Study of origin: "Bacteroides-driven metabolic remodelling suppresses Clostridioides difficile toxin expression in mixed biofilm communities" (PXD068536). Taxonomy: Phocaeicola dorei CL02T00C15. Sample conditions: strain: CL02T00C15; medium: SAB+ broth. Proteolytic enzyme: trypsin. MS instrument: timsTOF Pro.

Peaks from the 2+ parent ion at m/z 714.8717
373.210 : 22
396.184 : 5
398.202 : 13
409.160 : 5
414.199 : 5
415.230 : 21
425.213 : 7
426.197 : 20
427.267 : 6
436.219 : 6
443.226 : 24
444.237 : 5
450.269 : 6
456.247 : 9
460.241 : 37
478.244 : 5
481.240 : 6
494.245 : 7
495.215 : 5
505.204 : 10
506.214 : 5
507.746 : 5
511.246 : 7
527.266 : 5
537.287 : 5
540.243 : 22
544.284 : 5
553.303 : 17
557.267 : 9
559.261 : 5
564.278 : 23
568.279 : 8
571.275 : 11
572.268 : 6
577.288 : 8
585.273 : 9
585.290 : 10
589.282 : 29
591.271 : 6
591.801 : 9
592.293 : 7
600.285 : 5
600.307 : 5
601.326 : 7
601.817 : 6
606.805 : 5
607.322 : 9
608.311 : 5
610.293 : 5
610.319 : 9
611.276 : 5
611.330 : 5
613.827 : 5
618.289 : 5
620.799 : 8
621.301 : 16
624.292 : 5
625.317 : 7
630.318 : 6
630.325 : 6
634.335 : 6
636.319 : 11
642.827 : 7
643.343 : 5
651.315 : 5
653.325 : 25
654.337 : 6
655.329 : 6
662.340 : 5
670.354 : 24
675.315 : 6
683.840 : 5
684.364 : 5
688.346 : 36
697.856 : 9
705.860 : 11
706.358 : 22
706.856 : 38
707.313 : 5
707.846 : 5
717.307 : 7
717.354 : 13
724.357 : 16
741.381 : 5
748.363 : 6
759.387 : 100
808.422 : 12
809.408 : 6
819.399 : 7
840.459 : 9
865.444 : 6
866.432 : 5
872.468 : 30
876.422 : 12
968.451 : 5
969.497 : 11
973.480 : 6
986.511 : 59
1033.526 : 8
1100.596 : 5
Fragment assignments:
373.210,y3
460.241,y4
589.282,y5
688.346,y6
759.387,y7
872.468,y8
986.511,y9
607.322,y11 2+
443.226,b5
557.267,b6
670.354,b7
741.381,b8
840.459,b9
969.497,b10
571.275,y5-H2O
634.335,y12-NH3 2+
425.213,b5-H2O
426.197,b5-NH3
540.243,b6-NH3
653.325,b7-NH3
724.357,b8-NH3
415.230,a5
705.860,precursor-H2O 2+
706.358,precursor-NH3 2+
Top hit: GSANLNIAVESPEK
Confidence: 0.99
Next best: none
Modifications: none
Chemical formula: C60H101N17O23
Calculated mass: 1427.7256 Da
Cleavages seen: 8 of 13
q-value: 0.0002
Observed mass: 1427.729 Da
Residues the ladder does not order: G1-A3, N4-L5, P12-K14